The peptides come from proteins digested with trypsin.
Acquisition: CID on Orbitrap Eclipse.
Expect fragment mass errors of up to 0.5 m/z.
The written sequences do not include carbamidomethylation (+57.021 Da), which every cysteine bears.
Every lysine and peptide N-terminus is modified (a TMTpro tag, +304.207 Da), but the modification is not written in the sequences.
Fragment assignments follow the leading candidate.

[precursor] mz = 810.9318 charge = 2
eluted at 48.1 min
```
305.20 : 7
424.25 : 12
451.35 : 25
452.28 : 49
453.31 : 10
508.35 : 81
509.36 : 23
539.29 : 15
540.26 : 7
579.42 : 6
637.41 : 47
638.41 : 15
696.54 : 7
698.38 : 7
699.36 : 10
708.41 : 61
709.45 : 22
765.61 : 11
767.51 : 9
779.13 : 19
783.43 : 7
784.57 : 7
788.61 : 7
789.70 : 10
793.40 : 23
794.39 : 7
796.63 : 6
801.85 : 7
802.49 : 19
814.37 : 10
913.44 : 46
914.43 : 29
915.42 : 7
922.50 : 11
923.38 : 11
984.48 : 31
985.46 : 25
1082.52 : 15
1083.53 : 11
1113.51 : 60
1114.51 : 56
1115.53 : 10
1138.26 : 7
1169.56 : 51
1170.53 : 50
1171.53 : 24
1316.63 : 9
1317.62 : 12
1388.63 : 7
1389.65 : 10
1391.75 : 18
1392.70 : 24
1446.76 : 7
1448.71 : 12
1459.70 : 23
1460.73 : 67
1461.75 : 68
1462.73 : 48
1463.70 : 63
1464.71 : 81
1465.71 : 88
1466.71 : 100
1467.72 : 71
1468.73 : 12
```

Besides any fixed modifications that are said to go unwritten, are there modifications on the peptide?
No, there is none to report.

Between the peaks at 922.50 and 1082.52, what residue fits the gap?
A difference of 160.02 is observed; it matches cysteine (C) with carbamidomethylation, residue mass 160.03.

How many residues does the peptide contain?
9 residues.

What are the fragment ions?
424.25 [a1+], 451.35 [y1+], 452.28 [b1+], 453.31 [b1+ isotope], 508.35 [y2+], 509.36 [y2+ isotope], 539.29 [b2+], 540.26 [b2+ isotope], 637.41 [y3+], 638.41 [y3+ isotope], 699.36 [b3+], 708.41 [y4+], 709.45 [y4+ isotope], 801.85 [prec-H2O++], 814.37 [b4+], 913.44 [b5+], 914.43 [b5+ isotope], 922.50 [y6+], 984.48 [b6+], 1082.52 [y7+], 1083.53 [y7+ isotope], 1113.51 [b7+], 1169.56 [y8+]

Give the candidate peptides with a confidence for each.
FSCDVAEGK, probability 99%

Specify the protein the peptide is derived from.
Glycogen debranching enzyme (AGL, P35573), residues 257 to 265.

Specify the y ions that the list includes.
y1, y2, y3, y4, y6, y7 and y8.

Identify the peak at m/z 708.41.
Identity of m/z 708.41: y4+ - the last 4 residues (AEGK), charge 1+.